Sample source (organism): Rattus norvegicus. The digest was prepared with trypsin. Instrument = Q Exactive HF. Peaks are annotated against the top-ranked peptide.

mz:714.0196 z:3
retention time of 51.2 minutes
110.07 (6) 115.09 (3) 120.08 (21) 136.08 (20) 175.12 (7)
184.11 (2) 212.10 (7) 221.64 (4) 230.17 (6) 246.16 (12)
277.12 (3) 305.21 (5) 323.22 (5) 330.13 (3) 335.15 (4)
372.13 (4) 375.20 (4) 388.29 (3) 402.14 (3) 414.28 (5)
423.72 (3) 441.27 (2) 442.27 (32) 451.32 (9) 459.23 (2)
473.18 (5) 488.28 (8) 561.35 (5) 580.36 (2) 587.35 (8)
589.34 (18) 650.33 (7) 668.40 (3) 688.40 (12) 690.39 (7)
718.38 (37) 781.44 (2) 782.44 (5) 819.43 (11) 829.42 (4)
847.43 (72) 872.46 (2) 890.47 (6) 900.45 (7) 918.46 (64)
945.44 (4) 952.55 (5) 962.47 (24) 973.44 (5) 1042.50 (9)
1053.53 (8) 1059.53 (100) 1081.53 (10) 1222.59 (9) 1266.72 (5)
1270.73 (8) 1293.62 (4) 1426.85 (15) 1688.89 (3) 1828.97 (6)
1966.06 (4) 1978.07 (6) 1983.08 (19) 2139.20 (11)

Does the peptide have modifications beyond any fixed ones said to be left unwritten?
The answer is yes: a TMTpro tag on the N-terminus and carbamidomethylation on C9.

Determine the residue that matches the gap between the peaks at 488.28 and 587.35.
Spacing 99.07 -> valine (V), residue mass 99.07.

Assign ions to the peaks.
{"immonium H": 110.07, "immonium F": 120.08, "immonium Y": 136.08, "y1": 175.12, "int. PN-CO": 184.11, "int. PN": 212.10, "b1++": 221.64, "y2": 246.16, "int. FE": 277.12, "intact tag": 305.21, "int. EEA": 330.13, "int. PNC[+57.0215]": 372.13, "y3": 375.20, "a1": 414.28, "b1": 442.27, "int. PNC[+57.0215]T": 473.18, "y4": 488.28, "a2": 561.35, "y5": 587.35, "b2": 589.34, "y6": 688.40, "a3": 690.39, "b3": 718.38, "a4": 819.43, "b4-H2O": 829.42, "b4": 847.43, "a5": 890.47, "b5-H2O": 900.45, "b5": 918.46, "y8-NH3": 945.44, "y8": 962.47, "y9-NH3": 1042.50, "a6": 1053.53, "y9": 1059.53, "b6": 1081.53, "y10": 1222.59, "y11": 1293.62}

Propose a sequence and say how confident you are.
[+304.2071]-HFEEAYPNC[+57.0215]TVLEAR, probability 99%

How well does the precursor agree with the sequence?
The deviation from the calculated m/z of 714.0199 is -0.5 ppm.

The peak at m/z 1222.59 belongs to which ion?
m/z 1222.59 corresponds to y10, i.e. the last 10 residues (YPNCTVLEAR), charge 1+.

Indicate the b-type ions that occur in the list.
b1, b2, b3, b4, b5 and b6.